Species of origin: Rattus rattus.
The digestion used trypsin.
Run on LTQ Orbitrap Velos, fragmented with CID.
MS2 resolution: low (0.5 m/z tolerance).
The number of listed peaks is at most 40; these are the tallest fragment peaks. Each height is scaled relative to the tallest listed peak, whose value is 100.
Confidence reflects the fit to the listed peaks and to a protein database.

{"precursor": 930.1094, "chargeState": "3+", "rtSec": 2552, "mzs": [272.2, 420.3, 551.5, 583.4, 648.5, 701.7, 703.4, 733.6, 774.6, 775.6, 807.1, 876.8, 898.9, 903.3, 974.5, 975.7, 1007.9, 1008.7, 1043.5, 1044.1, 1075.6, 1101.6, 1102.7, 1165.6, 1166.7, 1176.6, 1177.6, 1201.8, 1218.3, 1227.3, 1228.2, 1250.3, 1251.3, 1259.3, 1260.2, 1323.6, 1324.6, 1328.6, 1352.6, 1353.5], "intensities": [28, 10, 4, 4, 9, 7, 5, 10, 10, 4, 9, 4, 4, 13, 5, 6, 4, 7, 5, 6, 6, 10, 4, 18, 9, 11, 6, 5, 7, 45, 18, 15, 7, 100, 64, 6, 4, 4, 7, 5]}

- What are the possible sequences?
  (itraq8)-DLDRVM(ox)DYHFTTAEASTQDPR
Probability: 99%

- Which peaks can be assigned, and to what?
  272.2  y2
420.3  b1
583.4  b7²⁺
648.5  b3
703.4  y6
733.6  b9²⁺
774.6  y7
775.6  y7+i
807.1  b10²⁺
898.9  b12-H2O²⁺
903.3  y8
974.5  y9
1007.9  b14²⁺
1043.5  b15²⁺
1075.6  y10
1165.6  b7
1166.7  b7+i
1176.6  y11
1177.6  y11+i
1201.8  b18²⁺
1250.3  b19-H2O²⁺
1259.3  b19²⁺
1323.6  y12
1324.6  y12+i
1328.6  b8

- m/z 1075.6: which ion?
  The peak at m/z 1075.6 is assigned to y10, which represents the last 10 residues (TAEASTQDPR), charge 1+.